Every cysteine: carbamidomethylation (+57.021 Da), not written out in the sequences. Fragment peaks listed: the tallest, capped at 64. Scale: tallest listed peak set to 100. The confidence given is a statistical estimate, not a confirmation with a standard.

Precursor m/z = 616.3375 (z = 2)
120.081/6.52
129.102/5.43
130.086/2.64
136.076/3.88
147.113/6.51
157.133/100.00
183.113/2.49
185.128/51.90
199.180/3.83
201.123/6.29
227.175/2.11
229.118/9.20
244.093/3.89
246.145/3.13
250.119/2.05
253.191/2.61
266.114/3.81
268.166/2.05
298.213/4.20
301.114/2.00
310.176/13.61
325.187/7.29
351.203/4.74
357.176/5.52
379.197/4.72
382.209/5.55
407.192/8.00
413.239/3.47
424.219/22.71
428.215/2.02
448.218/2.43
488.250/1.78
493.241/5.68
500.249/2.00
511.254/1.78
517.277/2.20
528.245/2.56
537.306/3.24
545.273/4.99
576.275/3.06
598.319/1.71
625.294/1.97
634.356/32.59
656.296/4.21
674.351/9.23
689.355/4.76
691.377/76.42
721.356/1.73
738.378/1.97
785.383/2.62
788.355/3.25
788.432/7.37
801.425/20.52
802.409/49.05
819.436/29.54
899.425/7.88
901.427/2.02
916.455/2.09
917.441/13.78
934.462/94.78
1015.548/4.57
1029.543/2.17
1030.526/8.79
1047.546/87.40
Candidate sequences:
* AILDQGPLNYK, probability 99%
Explained intensity: 85%; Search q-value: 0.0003
What each peak is: 129.102 y1-H2O+; 130.086 y1-NH3+; 136.076 immonium Y; 147.113 y1+; 157.133 a2+; 185.128 b2+; 199.180 int IL-CO; 201.123 int LD-CO; 227.175 int IL; 229.118 int LD; 244.093 int DQ; 268.166 int GPL; 298.213 b3+; 301.114 int DQG; 310.176 y2+; 325.187 int PLN; 357.176 int LDQ; 382.209 int GPLN; 407.192 y3-NH3+; 413.239 b4+; 424.219 y3+; 488.250 int PLNY; 537.306 y4+; 598.319 b6+; 634.356 y5+; 674.351 y6-NH3+; 691.377 y6+; 802.409 y7-NH3+; 819.436 y7+; 916.455 y8-H2O+; 917.441 y8-NH3+; 934.462 y8+; 1029.543 y9-H2O+; 1030.526 y9-NH3+; 1047.546 y9+

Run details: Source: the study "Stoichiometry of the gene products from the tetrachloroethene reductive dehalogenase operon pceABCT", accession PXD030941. Cell-free extracts and soluble and membrane fractions from cultures grown on H2 with tetrachloroethene were analysed by discovery shotgun proteomics. These runs guided peptide selection for a targeted, heavy-peptide quantification. For digestion, trypsin was used. The instrument in this experiment was Orbitrap Exploris 480.